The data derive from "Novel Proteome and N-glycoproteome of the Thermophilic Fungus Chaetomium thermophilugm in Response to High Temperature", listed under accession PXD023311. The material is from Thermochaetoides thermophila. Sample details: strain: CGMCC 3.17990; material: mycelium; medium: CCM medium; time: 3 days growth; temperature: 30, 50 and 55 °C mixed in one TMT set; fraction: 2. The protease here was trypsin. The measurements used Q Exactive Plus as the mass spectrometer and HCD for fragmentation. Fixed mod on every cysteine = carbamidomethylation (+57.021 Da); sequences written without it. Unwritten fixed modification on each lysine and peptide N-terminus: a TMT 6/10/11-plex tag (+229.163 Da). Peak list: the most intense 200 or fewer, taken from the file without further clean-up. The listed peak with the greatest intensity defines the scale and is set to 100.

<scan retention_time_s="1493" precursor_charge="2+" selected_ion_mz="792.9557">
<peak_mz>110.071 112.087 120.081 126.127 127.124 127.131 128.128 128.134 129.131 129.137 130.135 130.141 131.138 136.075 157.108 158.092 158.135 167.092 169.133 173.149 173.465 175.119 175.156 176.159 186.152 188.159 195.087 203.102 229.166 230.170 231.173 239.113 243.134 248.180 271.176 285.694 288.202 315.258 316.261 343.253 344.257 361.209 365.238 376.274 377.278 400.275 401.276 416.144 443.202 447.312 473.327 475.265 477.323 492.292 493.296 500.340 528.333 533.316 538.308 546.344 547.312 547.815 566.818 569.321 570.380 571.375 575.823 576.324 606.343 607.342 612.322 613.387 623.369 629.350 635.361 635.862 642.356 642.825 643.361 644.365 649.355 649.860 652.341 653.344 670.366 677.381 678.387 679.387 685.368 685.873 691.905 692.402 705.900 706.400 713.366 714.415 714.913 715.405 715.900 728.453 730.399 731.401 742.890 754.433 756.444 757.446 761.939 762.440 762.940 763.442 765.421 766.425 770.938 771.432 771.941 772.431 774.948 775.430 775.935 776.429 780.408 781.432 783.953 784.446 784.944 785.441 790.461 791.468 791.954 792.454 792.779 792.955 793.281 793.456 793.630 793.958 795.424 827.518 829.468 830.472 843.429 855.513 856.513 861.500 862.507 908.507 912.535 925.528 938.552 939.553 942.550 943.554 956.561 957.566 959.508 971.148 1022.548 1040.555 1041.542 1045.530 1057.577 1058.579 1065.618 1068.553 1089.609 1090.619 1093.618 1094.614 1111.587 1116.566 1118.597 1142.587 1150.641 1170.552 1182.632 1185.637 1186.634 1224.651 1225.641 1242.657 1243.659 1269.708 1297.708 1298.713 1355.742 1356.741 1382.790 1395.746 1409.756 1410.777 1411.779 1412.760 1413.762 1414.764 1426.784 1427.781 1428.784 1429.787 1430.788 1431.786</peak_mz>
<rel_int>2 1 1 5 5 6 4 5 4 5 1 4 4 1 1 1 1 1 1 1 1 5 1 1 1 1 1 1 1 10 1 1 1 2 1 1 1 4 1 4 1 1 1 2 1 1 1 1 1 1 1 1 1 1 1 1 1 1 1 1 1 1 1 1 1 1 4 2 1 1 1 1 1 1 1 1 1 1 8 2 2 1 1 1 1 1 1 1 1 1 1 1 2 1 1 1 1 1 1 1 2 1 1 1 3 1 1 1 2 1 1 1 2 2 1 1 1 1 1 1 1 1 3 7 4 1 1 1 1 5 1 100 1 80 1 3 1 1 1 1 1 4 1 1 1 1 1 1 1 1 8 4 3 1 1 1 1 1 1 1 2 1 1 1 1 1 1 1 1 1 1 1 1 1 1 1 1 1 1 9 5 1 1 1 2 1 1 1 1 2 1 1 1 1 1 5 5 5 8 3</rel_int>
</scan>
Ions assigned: 175.119 y1, 288.202 y2, 492.292 y4, 629.350 y5, 730.399 y6, 829.468 y7, 942.550 y8, 1057.577 y9, 1185.637 y10, 1242.657 y11, 343.253 b1, 400.275 b2, 528.333 b3, 643.361 b4, 756.444 b5, 855.513 b6, 956.561 b7, 1093.618 b8, 547.312 b8^2+, 1150.641 b9, 575.823 b9^2+, 1297.708 b10, 649.355 b10^2+, 705.900 b11^2+, 157.108 y1-H2O, 158.092 y1-NH3, 271.176 y2-NH3, 475.265 y4-NH3, 612.322 y5-NH3, 713.366 y6-NH3, 925.528 y8-NH3, 1040.555 y9-NH3, 1224.651 y11-H2O, 1225.641 y11-NH3, 938.552 b7-H2O, 538.308 b8-H2O^2+, 566.818 b9-H2O^2+, 315.258 a1, 500.340 a3, 728.453 a5, 827.518 a6, 1065.618 a8, 1269.708 a10, 783.953 precursor-H2O^2+, 784.446 precursor-NH3^2+, 792.955 precursor^2+, 167.092 internal-HG-CO, 195.087 internal-HG, 239.113 internal-TH, 443.202 internal-THGF, 110.071 H immonium, 112.087 R-NH3 immonium, 120.081 F immonium, 230.170 cleaved tag, 126.127 tag reporter, 127.124 tag reporter, 127.131 tag reporter, 128.128 tag reporter, 128.134 tag reporter, 129.131 tag reporter, 129.137 tag reporter, 130.135 tag reporter, 130.141 tag reporter, 131.138 tag reporter, 231.173 cleaved tag 13C, 316.261 a1 13C, 344.257 b1 13C, 401.276 b2 13C, 493.296 y4 13C, 547.815 b8^2+ 13C, 576.324 b9^2+ 13C, 644.365 b4 13C, 649.860 b10^2+ 13C, 706.400 b11^2+ 13C, 731.401 y6 13C, 757.446 b5 13C, 784.944 precursor-NH3^2+ 13C, 785.441 precursor-NH3^2+ 13C2, 793.456 precursor^2+ 13C, 793.958 precursor^2+ 13C2, 830.472 y7 13C, 856.513 b6 13C, 939.553 b7-H2O 13C, 943.554 y8 13C, 957.566 b7 13C, 1058.579 y9 13C, 1094.614 b8 13C, 1186.634 y10 13C, 1243.659 y11 13C, 1298.713 b10 13C
Top hit: IGQDLVTHGFLR (very strong)
PTMs: only the fixed ones
Elemental formula: C69[13C]4H118N19[15N]O19
Calculated monoisotopic mass: 1583.8987 Da
Bond coverage: 11 of 11
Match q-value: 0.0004
From protein: Putative rho-GTPase-activating protein (CTHT_0029220, G0S834)
Protein positions: 256-267